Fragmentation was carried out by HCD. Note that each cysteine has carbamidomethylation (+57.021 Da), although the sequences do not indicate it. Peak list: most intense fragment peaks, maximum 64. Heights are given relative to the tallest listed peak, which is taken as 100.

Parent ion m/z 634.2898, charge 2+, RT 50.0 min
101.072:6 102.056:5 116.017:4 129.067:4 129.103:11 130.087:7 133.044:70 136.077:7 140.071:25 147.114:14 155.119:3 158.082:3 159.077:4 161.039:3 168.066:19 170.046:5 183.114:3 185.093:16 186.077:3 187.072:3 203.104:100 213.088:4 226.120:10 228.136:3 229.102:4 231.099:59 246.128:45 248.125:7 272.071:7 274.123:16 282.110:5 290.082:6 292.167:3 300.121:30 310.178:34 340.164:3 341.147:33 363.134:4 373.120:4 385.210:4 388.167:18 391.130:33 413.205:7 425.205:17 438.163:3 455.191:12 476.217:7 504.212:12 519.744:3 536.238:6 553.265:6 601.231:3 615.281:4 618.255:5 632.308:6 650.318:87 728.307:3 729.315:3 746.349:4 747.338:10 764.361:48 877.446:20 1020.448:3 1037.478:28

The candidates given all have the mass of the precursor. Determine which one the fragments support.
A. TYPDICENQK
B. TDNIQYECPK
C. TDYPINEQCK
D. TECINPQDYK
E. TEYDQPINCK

The answer is D, TECINPQDYK. The number of matched b and y ions is 1 for A, 1 for B, 1 for C, 12 for D and 3 for E.

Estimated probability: 99%
Assignments:
101.072: imm. Q
102.056: imm. E
129.103: y1-H2O
130.087: y1-NH3
133.044: imm. C(cam)
136.077: imm. Y
147.114: y1
203.104: a2
213.088: b2-H2O
226.120: internal PQ
228.136: internal IN
231.099: b2
246.128: internal CI-CO
272.071: internal EC-H2O
274.123: internal CI
290.082: internal EC
292.167: y2-H2O
310.178: y2
340.164: internal NPQ
341.147: internal PQD
363.134: a3
373.120: b3-H2O
388.167: internal CIN
391.130: b3
425.205: y3
455.191: internal NPQD
476.217: a4
504.212: b4
536.238: y4-NH3
553.265: y4
601.231: b5-NH3
618.255: b5
632.308: y5-H2O
650.318: y5
746.349: y6-H2O
747.338: y6-NH3
764.361: y6
877.446: y7
1020.448: y8-NH3
1037.478: y8